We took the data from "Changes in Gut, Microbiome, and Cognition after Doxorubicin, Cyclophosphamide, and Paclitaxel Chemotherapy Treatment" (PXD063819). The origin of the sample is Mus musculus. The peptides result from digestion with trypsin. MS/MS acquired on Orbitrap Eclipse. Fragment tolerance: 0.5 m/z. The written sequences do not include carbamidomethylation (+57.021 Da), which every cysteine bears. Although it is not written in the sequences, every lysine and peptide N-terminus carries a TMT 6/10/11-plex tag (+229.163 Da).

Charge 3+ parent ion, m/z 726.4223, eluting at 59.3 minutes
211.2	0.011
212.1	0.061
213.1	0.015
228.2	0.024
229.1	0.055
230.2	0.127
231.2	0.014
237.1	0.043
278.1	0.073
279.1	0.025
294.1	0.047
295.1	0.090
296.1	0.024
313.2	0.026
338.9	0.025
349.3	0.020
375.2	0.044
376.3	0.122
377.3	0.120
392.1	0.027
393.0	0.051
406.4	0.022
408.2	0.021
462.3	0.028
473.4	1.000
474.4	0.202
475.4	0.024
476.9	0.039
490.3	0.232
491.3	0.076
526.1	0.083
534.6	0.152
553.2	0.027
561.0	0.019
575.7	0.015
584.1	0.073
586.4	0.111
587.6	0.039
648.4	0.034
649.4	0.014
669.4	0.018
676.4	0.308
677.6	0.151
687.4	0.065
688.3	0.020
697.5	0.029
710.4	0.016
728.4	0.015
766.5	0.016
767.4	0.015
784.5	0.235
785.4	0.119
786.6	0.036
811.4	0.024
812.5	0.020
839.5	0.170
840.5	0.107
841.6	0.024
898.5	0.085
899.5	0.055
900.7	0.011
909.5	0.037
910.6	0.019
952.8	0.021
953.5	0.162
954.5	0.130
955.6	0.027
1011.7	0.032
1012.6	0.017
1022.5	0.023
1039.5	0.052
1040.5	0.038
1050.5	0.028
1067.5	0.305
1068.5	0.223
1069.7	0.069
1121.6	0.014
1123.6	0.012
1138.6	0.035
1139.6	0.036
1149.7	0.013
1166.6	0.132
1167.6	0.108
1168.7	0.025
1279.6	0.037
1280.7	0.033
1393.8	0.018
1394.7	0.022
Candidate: FIWYNNVINPTLPK
ID confidence: confident
PTMs: only the fixed ones | Molecular formula: C100[13C]8H163N21[15N]2O24 | Intensity explained: 67% | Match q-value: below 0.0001 | Taxon: Mus musculus | Measured neutral mass: 2176.245 Da
Peak annotations: 237.1: y2++; 349.3: a1; 376.3: y1; 462.3: a2; 473.4: y2; 474.4: y2 isotope; 490.3: b2; 491.3: b2 isotope; 584.1: b7++; 586.4: y3; 587.6: y3 isotope; 648.4: a3; 676.4: b3; 687.4: y4; 697.5: b9++; 784.5: y5; 785.4: y5 isotope; 811.4: a4; 839.5: b4; 840.5: b4 isotope; 898.5: y6; 899.5: y6 isotope; 953.5: b5; 1011.7: y7; 1012.6: y7 isotope; 1039.5: a6; 1050.5: b6-NH3; 1067.5: b6; 1068.5: b6 isotope; 1166.6: b7; 1167.6: b7 isotope; 1279.6: b8; 1280.7: b8 isotope; 1393.8: b9